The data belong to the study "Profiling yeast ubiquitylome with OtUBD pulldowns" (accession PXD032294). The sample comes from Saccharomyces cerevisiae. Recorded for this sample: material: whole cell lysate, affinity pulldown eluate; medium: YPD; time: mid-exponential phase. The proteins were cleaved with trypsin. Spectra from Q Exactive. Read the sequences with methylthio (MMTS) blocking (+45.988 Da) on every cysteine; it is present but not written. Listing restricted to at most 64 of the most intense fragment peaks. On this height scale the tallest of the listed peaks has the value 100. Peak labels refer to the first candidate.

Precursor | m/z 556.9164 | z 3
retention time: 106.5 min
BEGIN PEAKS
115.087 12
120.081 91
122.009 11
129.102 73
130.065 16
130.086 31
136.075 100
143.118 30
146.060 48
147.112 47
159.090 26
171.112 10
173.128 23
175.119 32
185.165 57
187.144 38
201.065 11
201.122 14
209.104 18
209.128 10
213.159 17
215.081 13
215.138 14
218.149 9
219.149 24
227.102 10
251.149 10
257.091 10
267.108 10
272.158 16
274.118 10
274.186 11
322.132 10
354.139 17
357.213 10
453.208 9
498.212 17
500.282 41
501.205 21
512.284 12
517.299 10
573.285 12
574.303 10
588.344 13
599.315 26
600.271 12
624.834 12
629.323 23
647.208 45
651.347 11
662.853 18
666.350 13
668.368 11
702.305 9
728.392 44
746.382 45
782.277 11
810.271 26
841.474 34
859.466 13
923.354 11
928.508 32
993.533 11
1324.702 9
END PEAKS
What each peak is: {"147.112": "y1", "512.284": "y4", "599.315": "y5", "746.382": "y6", "859.466": "y7", "209.104": "b2", "498.212": "b5", "647.208": "b6", "810.271": "b7", "923.354": "b8", "129.102": "y1-H2O", "130.086": "y1-NH3", "357.213": "y3-H2O", "322.132": "b3-H2O", "782.277": "a7", "354.139": "internal-SHE", "453.208": "internal-SHEV", "501.205": "internal-FSHE", "120.081": "imm(F)", "136.075": "imm(Y)"}
Best hit: HAMTGCYLFSHEVK
Estimated confidence: 0.99
Elemental formula: C73H109N19O20S3 | Theoretical neutral mass: 1667.7258 Da | Precursor error: +0.9 ppm | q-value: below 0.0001 | Protein match: Dolichyl-phosphate-mannose--protein mannosyltransferase 1 (PMT1, P33775) | Residues: 472-485 | Measured neutral mass: 1667.727 Da